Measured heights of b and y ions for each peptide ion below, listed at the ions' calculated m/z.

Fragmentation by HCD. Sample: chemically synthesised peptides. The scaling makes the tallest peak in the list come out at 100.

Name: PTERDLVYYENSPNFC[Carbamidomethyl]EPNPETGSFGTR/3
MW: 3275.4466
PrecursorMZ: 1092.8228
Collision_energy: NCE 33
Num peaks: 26
175.119 19 y1
199.108 6 b2
333.188 9 y3
476.230 17 y9^2
480.257 8 y4
487.751 5 b8^2
567.289 5 y5
581.778 9 y11^2
599.278 12 b5
624.310 23 y6
712.362 13 b6
725.358 30 y7
811.431 44 b7
854.400 8 y8
905.397 8 y16^2
951.453 76 y9
974.494 29 b8
1065.496 13 y10
1137.557 15 b9
1162.549 100 y11
1266.600 19 b10
1291.591 16 y12
1380.643 16 b11
1451.622 22 y13
1467.675 17 b12
1809.786 6 y16

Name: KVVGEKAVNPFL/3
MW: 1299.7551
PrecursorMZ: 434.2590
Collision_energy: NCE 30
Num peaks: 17
132.102 72 y1
228.171 17 b2
279.170 9 y2
327.239 27 b3
356.721 4 b7^2
376.223 7 y3
384.261 3 b4
406.255 14 b8^2
463.277 100 b9^2
490.266 1 y4
511.803 40 b10^2
513.303 37 b5
585.338 8 b11^2
641.398 4 b6
712.435 3 b7
811.504 6 b8
925.547 6 b9

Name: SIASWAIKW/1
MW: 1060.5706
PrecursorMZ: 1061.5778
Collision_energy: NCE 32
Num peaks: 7
201.123 35 b2
272.160 39 b3
333.192 100 y2
359.193 61 b4
446.276 26 y3
616.309 61 b6
861.462 23 y7

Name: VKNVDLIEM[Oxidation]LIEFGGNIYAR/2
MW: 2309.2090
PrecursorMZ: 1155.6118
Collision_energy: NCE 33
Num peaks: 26
175.119 20 y1
228.171 35 b2
246.156 10 y2
342.214 42 b3
409.219 23 y3
441.282 17 b4
522.303 8 y4
556.309 39 b5
636.346 3 y5
669.393 38 b6
693.368 15 y6
750.389 60 y7
782.477 33 b7
897.458 64 y8
911.520 14 b8
1026.500 100 y9
1058.555 10 b9
1106.078 4 y19^2
1139.584 72 y10
1171.639 10 b10
1252.668 46 y11
1284.723 5 b11
1399.704 15 y12
1528.746 37 y13
1641.830 11 y14
1754.915 3 y15